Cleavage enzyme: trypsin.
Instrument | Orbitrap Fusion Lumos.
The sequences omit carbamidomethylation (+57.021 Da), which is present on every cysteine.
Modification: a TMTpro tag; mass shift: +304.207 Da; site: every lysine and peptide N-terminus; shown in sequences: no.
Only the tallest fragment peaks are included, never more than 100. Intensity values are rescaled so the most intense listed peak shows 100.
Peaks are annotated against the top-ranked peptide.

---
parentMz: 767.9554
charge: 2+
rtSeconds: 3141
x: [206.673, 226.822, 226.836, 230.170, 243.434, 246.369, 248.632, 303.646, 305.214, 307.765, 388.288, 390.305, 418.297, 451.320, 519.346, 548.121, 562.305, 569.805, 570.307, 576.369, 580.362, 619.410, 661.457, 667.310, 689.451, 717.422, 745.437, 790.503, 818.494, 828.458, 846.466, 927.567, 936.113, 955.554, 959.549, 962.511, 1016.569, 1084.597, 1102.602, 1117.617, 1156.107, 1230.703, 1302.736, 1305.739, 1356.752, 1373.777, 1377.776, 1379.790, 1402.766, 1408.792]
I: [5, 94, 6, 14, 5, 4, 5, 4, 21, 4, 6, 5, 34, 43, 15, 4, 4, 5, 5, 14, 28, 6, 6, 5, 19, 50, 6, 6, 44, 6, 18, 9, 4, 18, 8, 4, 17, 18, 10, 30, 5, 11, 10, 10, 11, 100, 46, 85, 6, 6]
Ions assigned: y1 +K at 451.320 | y2 +E at 580.362 | y3 +H at 717.422 | y4 +E at 846.466 | y5 +L at 959.549 | y6 +G at 1016.569 | y7 +T at 1117.617 | b1 +L at 418.297 | b2 +T at 519.346 | b3 +G at 576.369 | b4 +L at 689.451 | b5 +E at 818.494 | b6 +H at 955.554 | b7 +E at 1084.597 | y4-H2O at 828.458 | a1 at 390.305 | a4 at 661.457 | a5 at 790.503 | whole tag at 305.214
Peptide: LTGLEHEK [0.99]
Modified residues: only the fixed ones
Calculated mass: 1533.9012 Da
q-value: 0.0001
Order not shown by the fragments: none